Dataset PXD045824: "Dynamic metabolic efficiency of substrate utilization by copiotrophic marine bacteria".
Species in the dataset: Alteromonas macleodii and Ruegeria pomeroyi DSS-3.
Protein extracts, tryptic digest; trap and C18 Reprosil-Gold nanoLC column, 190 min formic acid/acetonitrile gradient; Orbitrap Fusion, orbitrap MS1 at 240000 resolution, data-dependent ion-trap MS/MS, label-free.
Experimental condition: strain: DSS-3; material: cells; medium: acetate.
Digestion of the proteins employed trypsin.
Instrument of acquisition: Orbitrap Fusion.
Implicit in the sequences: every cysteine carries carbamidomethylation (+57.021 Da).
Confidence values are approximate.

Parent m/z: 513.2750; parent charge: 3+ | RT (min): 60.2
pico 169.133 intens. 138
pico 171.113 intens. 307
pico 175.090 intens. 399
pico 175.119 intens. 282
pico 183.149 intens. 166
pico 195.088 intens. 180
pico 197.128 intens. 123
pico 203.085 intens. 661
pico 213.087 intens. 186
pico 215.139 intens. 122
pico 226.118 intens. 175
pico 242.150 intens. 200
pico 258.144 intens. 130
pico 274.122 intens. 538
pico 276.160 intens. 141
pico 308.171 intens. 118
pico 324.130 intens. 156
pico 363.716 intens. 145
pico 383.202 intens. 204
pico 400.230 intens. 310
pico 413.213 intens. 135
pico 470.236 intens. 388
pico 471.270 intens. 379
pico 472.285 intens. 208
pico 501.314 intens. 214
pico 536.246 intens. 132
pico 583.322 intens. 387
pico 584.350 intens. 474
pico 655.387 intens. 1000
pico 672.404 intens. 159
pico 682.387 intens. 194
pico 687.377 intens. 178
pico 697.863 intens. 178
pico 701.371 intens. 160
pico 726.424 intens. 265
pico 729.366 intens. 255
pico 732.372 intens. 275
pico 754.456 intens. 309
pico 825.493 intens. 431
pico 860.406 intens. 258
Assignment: IAGHVQVTPVMETR (0.90)
Mods: none
Molecular formula: C66H112N20O20S
Bond coverage: 4 of 13
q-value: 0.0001
Source protein: Pyridoxal-phosphate dependent enzyme family protein (SPO3341, Q5LN71)
Protein positions: 14-27
Species: Ruegeria pomeroyi
Residues the ladder does not order: I1-G3, H4-T8, P9-V10, M11-T13
Peak labels: y_1 = 175.119; b_3 = 242.150; y_4 = 536.246; y_6 = 732.372